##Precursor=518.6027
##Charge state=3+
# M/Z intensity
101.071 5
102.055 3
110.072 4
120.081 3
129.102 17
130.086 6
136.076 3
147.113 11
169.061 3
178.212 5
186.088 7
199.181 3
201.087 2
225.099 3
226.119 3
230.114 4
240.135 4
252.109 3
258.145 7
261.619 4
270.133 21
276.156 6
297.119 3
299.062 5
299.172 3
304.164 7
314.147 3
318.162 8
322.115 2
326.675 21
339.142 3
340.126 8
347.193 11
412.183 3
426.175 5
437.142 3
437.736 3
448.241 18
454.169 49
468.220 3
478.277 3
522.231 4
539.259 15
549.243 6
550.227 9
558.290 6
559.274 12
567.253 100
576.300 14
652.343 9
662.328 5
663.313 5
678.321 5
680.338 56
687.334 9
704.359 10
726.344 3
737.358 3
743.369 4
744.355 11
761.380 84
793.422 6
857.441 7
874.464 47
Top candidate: NSHN(+0.98)IIIGQQTAEK, 0.50 or N(+0.98)SHNIIIGQQTAEK, 0.50
Measured neutral mass: 1552.786 Da
Peak annotations for the leading candidate: 101.071 = immonium Q, 102.055 = immonium E, 110.072 = immonium H, 129.102 = y1-H2O, 130.086 = y1-NH3, 147.113 = y1, 186.088 = int. GQ, 201.087 = int. AE, 225.099 = int. SH, 230.114 = int. QT, 258.145 = y2-H2O, 276.156 = y2, 299.172 = int. IGQ, 314.147 = int. GQQ, 322.115 = b3-NH3, 339.142 = b3, 340.126 = int. SHN(+0.98), 347.193 = y3, 426.175 = a4, 437.142 = b4-NH3, 437.736 = y8^2, 448.241 = y4, 454.169 = b4, 539.259 = a5, 549.243 = b5-H2O, 550.227 = b5-NH3, 558.290 = y5-H2O, 559.274 = y5-NH3, 567.253 = b5, 576.300 = y5, 652.343 = a6, 662.328 = b6-H2O, 663.313 = b6-NH3, 680.338 = b6, 687.334 = y6-NH3, 704.359 = y6, 743.369 = y7-H2O, 744.355 = y7-NH3, 761.380 = y7, 793.422 = b7, 857.441 = y8-NH3, 874.464 = y8

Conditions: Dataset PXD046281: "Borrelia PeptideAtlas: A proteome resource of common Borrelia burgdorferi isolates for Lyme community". Organism(s): Borreliella burgdorferi. Sample conditions: run type: fraction series; strain: B31-5A4; extract: total proteome, high pH reversed-phase fractionation; fraction: fraction 11.